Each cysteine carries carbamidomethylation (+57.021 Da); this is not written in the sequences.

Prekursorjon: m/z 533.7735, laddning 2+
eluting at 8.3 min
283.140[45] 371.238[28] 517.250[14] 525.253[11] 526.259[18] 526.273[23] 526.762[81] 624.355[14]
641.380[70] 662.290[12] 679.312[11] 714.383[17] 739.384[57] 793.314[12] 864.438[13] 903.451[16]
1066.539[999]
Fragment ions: 1066.539: precursor; 641.380: y5; 739.384: y6-NH3; 283.140: a2; 371.238: y3; 624.355: y5-NH3; 525.253: precursor-NH3^2+
Putative IDs:
#1 FYDNRPVR (90%)
Molecular formula: C48H71N15O13 | Theoretical neutral mass: 1065.5356 Da | Error: -2.9 ppm | Bond coverage: 2 of 7 | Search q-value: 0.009 | From protein: YD repeat protein (Amuc_1143, B2UR84) | Position in protein: 611-618 | Taxon: Akkermansia muciniphila | Measured neutral mass: 1065.532 Da

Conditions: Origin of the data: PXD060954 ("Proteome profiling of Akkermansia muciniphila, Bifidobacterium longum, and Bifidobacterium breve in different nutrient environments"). The sample material stems from Akkermansia muciniphila ATCC BAA-835. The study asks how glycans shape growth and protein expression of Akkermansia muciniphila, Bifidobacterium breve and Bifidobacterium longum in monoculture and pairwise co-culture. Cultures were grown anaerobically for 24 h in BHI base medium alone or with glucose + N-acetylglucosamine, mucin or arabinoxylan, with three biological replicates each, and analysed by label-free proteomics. Sample conditions: strain: ATCC BAA-835; treatment: monoculture; medium: BHI base medium; material: cell pellet; time: 24 h. The enzyme used for digestion was trypsin. The data come from timsTOF Pro.